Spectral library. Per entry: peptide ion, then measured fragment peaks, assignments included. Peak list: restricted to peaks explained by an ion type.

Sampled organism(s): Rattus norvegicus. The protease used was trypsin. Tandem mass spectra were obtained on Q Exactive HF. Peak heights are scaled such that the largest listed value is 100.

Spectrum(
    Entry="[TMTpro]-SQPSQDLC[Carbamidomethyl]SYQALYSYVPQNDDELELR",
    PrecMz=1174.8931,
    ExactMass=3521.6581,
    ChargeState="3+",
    peakList={1228.5793: (100, "y(10)"), 1669.7787: (55, "b(12)"), 1060.5582: (38, "b(7)"), 520.3046: (23, "b(2)"), 1220.5887: (19, "b(8)"), 947.4743: (17, "b(6)"), 1327.6482: (15, "y(11)"), 1577.7430: (13, "y(13)"), 136.0755: (13, "Imm-Y"), 1307.6218: (12, "b(9)"), 1452.6733: (10, "b(10)-H2O"), 1470.6853: (9, "b(10)"), 832.4478: (8, "b(5)"), 1490.7115: (8, "y(12)"), 774.3984: (8, "y(6)"), 1289.6101: (8, "b(9)-H2O"), 659.3718: (8, "y(5)"), 1740.8059: (8, "y(14)"), 1598.7423: (6, "b(11)"), 1003.4684: (6, "y(8)"), 288.2028: (6, "y(2)"), 1211.5557: (6, "y(10)-NH3"), 704.3890: (5, "b(4)"), 1651.7645: (5, "b(12)-H2O"), 175.1187: (4, "y(1)"), 392.2460: (3, "b(1)"), 251.1025: (3, "internal SY"), 539.1906: (3, "internal C[Carbamidomethyl]SYQ"), 428.1772: (3, "internal PSQD"), 530.3289: (3, "y(4)"), 1782.8611: (3, "b(13)"), 1131.5270: (3, "y(9)"), 292.1290: (3, "internal YQ"), 379.1609: (2, "internal SYQ"), 223.1074: (2, "internal SY-CO"), 889.4253: (2, "y(7)"), 929.4597: (2, "b(6)-H2O"), 226.1183: (2, "internal QP"), 1853.8898: (2, "y(15)"), 1032.5638: (2, "a(7)"), 1442.6906: (2, "a(10)"), 200.1027: (2, "internal QA"), 450.1978: (2, "internal SYQA"), 814.4383: (2, "b(5)-H2O"), 363.1659: (2, "internal YQA"), 313.1867: (2, "internal QAL"), 502.2942: (2, "b(2)-H2O"), 1114.5023: (2, "y(9)-NH3"), 1192.5938: (2, "a(8)"), 417.2454: (2, "y(3)"), 1042.5406: (1, "b(7)-H2O"), 1580.7267: (1, "b(11)-H2O"), 570.2147: (1, "internal PQNDD")}
)
Assignment confidence: almost certain

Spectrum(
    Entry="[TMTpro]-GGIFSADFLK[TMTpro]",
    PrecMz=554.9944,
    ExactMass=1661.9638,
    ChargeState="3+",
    peakList={120.0807: (100, "Imm-F"), 451.3199: (76, "y(1)"), 532.3414: (62, "b(3)"), 952.5058: (48, "b(7)"), 564.4038: (40, "y(2)"), 679.4097: (37, "b(4)"), 748.4318: (30, "b(5)-H2O"), 766.4406: (17, "b(5)"), 419.2573: (14, "b(2)"), 504.3465: (12, "a(3)"), 711.4724: (11, "y(3)"), 274.1034: (10, "internal SAD"), 235.1077: (9, "internal FS"), 305.2144: (9, "cleaved tag"), 826.4991: (8, "y(4)"), 217.0971: (8, "internal FS-H2O"), 159.0764: (6, "internal SA"), 1071.5785: (5, "a(8)"), 651.4149: (4, "a(4)"), 819.4677: (4, "b(6)-H2O"), 1099.5775: (4, "b(8)"), 421.1718: (4, "internal FSAD"), 934.4966: (3, "b(7)-H2O"), 837.4788: (3, "b(6)")}
)
Assignment confidence: almost certain

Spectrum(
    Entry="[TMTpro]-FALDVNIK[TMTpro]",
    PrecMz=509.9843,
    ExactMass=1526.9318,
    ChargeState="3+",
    peakList={751.4307: (100, "b(4)"), 451.3198: (68, "y(1)"), 523.3198: (41, "b(2)"), 452.2828: (18, "b(1)"), 564.4037: (18, "y(2)"), 636.4040: (17, "b(3)"), 678.4466: (15, "y(3)"), 661.4200: (14, "y(3)-NH3"), 964.5422: (12, "b(6)"), 850.4992: (12, "b(5)"), 305.2144: (8, "cleaved tag"), 200.1393: (7, "internal NI-CO"), 187.1076: (7, "internal DV-CO"), 229.1182: (4, "internal LD"), 424.2879: (4, "a(1)"), 214.1186: (3, "internal VN"), 120.0807: (3, "Imm-F"), 760.4886: (3, "y(4)-NH3"), 495.3250: (2, "a(2)"), 875.5157: (2, "y(5)-NH3"), 608.4087: (2, "a(3)"), 936.5463: (2, "a(6)"), 822.5038: (2, "a(5)"), 215.1027: (2, "internal DV"), 300.1553: (2, "internal ALD"), 228.1341: (1, "internal NI")}
)
Assignment confidence: almost certain